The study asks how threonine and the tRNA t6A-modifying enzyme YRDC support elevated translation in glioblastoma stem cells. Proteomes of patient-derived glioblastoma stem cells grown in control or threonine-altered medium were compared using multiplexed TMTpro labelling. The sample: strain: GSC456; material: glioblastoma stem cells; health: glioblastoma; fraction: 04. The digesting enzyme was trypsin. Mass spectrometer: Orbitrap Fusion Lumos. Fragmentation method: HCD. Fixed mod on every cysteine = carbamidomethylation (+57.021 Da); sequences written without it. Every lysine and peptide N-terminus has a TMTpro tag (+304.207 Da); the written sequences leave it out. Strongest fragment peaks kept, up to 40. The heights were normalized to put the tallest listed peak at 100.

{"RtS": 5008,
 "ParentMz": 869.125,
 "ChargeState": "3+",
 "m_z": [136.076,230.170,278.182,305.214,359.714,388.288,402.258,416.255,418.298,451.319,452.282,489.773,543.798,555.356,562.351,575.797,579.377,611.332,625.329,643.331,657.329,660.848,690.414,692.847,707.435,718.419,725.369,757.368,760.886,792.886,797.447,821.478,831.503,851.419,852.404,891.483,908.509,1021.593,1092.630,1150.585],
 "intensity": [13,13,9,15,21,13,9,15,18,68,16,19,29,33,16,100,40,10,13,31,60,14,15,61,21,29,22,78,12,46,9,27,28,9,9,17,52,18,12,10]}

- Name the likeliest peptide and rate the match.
  LHYIM(ox)GDYAEALSNQQK (confidence 99%)

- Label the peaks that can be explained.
  m/z 451.319: y1 +K
m/z 579.377: y2 +Q
m/z 707.435: y3 +Q
m/z 821.478: y4 +N
m/z 908.509: y5 +S
m/z 1021.593: y6 +L
m/z 1092.630: y7 +A
m/z 418.298: b1 +L
m/z 555.356: b2 +H
m/z 278.182: b2^2+
m/z 718.419: b3 +Y
m/z 359.714: b3^2+
m/z 831.503: b4 +I
m/z 416.255: b4^2+
m/z 489.773: b5^2+ +M(ox)
m/z 1150.585: b7 +GD
m/z 575.797: b7^2+
m/z 657.329: b8^2+ +Y
m/z 692.847: b9^2+ +A
m/z 757.368: b10^2+ +E
m/z 792.886: b11^2+ +A
m/z 562.351: y2-NH3
m/z 891.483: y5-NH3
m/z 136.076: imm(Y)
m/z 305.214: whole tag

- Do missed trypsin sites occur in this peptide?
  There are none.

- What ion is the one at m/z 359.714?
  It is b3^2+ at m/z 359.714: the first 3 residues (LHY), charge 2+.

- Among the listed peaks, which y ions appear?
  y1, y2, y3, y4, y5, y6 and y7.